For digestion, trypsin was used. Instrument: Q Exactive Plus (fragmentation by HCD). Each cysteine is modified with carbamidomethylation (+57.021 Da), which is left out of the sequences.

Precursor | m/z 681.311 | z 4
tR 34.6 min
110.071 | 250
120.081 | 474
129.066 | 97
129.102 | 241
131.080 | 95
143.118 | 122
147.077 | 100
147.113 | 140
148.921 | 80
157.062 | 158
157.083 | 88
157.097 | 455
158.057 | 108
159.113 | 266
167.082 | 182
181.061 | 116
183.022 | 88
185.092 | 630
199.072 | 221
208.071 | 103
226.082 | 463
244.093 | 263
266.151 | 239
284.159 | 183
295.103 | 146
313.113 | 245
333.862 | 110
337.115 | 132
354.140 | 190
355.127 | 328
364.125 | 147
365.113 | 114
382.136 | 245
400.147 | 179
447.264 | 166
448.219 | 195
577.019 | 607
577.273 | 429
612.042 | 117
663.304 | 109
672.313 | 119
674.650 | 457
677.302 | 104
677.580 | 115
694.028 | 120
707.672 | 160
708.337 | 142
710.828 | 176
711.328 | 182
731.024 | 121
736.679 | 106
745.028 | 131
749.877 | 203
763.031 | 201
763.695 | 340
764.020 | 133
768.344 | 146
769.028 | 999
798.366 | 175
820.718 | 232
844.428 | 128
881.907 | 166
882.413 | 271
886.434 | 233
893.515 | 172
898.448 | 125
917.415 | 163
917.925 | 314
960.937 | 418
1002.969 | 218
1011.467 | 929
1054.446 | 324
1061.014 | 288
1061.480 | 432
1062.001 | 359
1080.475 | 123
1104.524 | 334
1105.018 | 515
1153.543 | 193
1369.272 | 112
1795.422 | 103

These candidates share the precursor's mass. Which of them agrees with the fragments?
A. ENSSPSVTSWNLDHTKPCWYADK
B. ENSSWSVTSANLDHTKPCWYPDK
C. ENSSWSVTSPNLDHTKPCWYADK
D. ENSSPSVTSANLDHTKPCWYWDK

Option D.

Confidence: 99%
Fragment ions: immonium H (110.071), y1-H2O (129.102), y1 (147.113), b2-H2O (226.082), b2 (244.093), internal-PSV-H2O (266.151), internal-PSV (284.159), b3-H2O (313.113), internal-DHT (354.140), b4-H2O (400.147), y3 (448.219), y16³⁺ (674.650), y17³⁺ (707.672), y10²⁺ (710.828), b14-H2O²⁺ (711.328), y18³⁺ (736.679), y11²⁺ (768.344), y19³⁺ (769.028), y13²⁺ (881.907), y13²⁺+i (882.413), y14²⁺ (917.415), y15²⁺ (960.937), y16²⁺ (1011.467), y7 (1054.446), y17²⁺ (1061.014), y18²⁺ (1104.524), y18²⁺+i (1105.018)